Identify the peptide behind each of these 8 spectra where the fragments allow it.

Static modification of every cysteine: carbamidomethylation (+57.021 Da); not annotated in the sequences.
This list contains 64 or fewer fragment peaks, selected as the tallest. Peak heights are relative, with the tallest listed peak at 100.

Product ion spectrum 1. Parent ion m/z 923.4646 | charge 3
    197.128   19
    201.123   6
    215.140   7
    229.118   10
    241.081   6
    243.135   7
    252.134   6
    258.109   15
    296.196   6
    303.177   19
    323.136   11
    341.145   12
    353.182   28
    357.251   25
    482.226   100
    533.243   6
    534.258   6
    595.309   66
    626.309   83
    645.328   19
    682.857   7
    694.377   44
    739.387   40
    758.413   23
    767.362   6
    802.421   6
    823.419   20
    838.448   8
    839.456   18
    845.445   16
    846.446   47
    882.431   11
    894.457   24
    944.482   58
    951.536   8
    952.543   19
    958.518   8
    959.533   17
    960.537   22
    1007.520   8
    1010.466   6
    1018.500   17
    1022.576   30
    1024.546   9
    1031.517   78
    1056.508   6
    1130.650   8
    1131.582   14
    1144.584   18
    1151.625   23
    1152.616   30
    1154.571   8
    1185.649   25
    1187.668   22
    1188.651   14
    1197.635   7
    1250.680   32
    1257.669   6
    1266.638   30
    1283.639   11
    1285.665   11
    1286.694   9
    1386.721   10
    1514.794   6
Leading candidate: ETQPPETVQSWVELLSGETWNPLK, good
Modifications: none; Calculated mass: 2767.3705 Da; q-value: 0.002; Taxon: Danio rerio; Measured neutral mass: 2767.372 Da
Ion assignments: {"1031.517": "y_9", "944.482": "y_8", "357.251": "y_3", "758.413": "y_6", "1144.584": "y_10", "341.145": "b_3-18", "882.431": "b_8", "1386.721": "y_12", "1257.669": "y_11", "1010.466": "b_9"}

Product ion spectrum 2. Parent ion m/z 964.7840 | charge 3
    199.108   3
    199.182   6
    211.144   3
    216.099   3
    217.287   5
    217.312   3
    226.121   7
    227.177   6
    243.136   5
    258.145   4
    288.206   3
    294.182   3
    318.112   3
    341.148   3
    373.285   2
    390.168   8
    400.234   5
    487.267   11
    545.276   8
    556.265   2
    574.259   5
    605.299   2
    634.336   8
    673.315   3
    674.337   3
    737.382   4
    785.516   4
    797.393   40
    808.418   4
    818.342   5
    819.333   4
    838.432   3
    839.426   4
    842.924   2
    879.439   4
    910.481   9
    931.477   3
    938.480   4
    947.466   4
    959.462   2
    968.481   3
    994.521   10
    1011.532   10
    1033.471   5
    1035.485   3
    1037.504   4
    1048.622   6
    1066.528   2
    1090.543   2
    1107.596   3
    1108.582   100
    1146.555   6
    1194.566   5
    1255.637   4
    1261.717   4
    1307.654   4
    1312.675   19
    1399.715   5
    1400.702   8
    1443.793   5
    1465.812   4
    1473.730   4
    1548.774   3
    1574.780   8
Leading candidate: NTFGLDMTQGCVGDMSALGVTESFQVK, tentative
Measured neutral mass: 2891.330 Da
Ion assignments: {"994.521": "y_9", "737.382": "y_6", "838.432": "y_7", "216.099": "b_2", "1107.596": "y_10"}

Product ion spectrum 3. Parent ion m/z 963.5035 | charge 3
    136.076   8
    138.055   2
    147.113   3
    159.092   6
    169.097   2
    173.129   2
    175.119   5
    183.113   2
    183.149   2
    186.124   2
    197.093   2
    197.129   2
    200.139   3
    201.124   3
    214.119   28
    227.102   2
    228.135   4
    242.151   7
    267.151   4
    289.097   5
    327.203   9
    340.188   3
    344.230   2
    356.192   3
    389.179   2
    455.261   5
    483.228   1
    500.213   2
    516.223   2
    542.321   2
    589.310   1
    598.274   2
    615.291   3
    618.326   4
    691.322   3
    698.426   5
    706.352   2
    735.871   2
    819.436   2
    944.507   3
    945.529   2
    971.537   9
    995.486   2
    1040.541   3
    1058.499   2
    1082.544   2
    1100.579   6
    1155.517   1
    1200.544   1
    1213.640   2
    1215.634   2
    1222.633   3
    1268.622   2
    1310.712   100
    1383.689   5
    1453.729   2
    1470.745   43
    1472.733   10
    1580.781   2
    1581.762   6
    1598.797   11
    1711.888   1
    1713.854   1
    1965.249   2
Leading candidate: unassigned
Measured neutral mass: 2887.489 Da

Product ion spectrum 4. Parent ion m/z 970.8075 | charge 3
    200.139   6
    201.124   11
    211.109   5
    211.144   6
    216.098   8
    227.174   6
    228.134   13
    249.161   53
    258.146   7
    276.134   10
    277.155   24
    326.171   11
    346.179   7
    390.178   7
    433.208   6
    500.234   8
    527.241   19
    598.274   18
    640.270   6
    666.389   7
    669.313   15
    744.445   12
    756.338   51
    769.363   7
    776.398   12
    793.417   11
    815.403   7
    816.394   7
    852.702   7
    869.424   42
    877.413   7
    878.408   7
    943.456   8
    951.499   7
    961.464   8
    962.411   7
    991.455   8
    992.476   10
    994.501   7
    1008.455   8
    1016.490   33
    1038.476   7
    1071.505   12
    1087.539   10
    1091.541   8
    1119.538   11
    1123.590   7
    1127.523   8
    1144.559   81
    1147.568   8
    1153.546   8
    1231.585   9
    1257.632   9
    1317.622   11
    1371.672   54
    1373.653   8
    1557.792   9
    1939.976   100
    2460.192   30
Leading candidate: no peptide assigned
Measured neutral mass: 2909.401 Da

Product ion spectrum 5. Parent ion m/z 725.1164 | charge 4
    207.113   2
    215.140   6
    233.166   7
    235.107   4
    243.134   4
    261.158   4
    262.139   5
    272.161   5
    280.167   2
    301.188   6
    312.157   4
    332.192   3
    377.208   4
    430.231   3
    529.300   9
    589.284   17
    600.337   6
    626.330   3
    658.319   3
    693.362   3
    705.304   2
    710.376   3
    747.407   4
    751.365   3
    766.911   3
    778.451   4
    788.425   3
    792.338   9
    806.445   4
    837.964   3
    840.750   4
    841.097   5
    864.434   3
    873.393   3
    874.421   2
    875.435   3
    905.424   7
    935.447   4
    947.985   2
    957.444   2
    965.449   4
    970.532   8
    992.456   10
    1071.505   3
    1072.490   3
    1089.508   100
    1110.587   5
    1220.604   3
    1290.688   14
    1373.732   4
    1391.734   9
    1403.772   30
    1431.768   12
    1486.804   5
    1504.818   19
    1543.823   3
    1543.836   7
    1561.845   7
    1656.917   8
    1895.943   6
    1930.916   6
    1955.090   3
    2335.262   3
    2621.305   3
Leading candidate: VATPVDWK(+42.01)PGQEVM(+15.99)VIPSLSDEEANK, fair; (+42.01)-VATPVDWKPGQEVM(+15.99)VIPSLSDEEANK, speculative
The peaks do not settle the modification site.
Taxon: Danio rerio; Measured neutral mass: 2896.436 Da
Ion assignments, taking the likeliest candidate: {"1089.508": "y_10", "992.456": "y_9", "792.338": "y_7", "905.424": "y_8", "272.161": "b_3", "312.157": "internal PVD", "261.158": "y_2", "1072.490": "y_10-17", "1071.505": "y_10-18", "332.192": "y_3", "705.304": "y_6"}

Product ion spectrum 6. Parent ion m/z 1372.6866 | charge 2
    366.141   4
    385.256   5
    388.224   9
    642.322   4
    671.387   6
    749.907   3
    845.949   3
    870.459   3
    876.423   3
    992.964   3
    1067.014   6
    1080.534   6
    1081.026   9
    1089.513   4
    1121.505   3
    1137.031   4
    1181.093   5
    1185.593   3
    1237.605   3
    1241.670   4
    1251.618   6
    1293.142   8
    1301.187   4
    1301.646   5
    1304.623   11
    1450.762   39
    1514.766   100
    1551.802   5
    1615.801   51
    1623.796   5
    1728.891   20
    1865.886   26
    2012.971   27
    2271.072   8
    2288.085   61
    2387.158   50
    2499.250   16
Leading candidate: ELLTQTDARTTALHM(+15.99)LSVNCQVAR, tentative
Measured neutral mass: 2743.359 Da
Ion assignments: {"1514.766": "y_13", "2288.085": "y_20", "1615.801": "y_14", "2499.250": "b_22", "1081.026": "y_19(2+) isotope", "2271.072": "y_20-17", "1080.534": "y_19(2+)", "1251.618": "y_22(2+)", "1301.646": "b_12", "1551.802": "b_14", "642.322": "b_12-18(2+)"}

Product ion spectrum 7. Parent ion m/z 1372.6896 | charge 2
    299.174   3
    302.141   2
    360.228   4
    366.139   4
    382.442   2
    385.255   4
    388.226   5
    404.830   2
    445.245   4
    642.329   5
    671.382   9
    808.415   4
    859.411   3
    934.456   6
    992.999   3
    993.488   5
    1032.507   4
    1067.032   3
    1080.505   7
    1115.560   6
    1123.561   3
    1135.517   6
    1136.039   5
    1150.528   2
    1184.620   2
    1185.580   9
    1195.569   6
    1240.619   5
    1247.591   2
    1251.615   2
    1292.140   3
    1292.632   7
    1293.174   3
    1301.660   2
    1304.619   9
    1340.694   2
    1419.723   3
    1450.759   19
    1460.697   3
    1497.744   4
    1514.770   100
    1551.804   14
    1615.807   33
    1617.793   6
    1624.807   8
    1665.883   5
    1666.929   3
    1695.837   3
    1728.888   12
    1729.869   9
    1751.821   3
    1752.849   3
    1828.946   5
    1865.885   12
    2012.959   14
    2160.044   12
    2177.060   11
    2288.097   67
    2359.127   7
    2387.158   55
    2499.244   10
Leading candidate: no confident match
Measured neutral mass: 2743.365 Da

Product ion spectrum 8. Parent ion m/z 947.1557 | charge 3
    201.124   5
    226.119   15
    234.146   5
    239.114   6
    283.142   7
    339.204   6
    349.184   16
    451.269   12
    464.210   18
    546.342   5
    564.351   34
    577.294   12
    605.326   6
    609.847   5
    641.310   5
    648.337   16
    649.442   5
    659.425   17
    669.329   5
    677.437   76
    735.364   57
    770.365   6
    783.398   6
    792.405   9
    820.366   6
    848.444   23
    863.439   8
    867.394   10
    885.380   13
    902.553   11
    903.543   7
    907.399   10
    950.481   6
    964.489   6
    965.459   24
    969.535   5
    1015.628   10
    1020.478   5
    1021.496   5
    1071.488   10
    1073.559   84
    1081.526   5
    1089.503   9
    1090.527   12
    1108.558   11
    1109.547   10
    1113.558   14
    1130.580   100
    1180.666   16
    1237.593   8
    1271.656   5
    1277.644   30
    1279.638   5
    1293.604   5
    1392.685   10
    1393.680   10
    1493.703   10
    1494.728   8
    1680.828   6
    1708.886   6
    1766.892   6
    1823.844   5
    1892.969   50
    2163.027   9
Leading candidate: none found
Measured neutral mass: 2838.445 Da

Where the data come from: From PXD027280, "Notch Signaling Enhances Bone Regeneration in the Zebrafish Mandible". Origin (species): Danio rerio. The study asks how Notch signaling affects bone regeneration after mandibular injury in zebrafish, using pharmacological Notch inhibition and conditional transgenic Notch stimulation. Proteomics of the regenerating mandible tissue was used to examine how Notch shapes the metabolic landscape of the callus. Enzyme: trypsin. For these measurements the instrument was Q Exactive HF. Note that fragments of known charge are reported as if singly charged.